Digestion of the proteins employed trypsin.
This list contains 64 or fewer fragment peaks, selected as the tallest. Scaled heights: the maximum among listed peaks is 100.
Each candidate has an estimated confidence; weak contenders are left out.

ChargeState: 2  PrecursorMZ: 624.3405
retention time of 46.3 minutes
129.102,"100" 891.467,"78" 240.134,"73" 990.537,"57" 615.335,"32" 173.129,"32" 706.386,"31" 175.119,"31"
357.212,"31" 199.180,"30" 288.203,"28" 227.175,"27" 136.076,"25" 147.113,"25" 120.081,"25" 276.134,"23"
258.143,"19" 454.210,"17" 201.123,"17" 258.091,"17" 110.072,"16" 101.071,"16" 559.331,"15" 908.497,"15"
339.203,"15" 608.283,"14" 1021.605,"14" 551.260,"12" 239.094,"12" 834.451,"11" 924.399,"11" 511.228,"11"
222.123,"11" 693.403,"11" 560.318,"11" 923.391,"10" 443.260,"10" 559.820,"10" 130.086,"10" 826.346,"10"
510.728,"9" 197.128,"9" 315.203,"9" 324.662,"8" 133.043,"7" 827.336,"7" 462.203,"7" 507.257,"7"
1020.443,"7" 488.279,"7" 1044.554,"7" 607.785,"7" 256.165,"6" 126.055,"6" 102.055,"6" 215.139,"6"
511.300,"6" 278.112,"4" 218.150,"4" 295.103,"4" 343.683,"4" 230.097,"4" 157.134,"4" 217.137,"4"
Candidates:
1. EKVGQFAAEIR, probability 0.99
Modified residues: none
Formula: C55H90N16O17
Theoretical neutral mass: 1246.6670 Da
Precursor error: -0.4 ppm
Intensity explained: 45%
Backbone bonds with an ion: 8 of 10
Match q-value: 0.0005
Neutral mass: 1246.666 Da
Stretches of unproven order: F6-A7, A8-E9
Ion assignments:
m/z 101.071: imm. Q
m/z 102.055: a1
m/z 120.081: imm. F
m/z 175.119: y1
m/z 240.134: b2-H2O
m/z 258.143: b2
m/z 276.134: internal QF
m/z 288.203: y2
m/z 339.203: b3-H2O
m/z 357.212: b3
m/z 488.279: y4
m/z 559.820: y10++
m/z 560.318: y10++ isotope
m/z 615.335: precursor-H2O++
m/z 706.386: y6
m/z 834.451: y7
m/z 891.467: y8
m/z 990.537: y9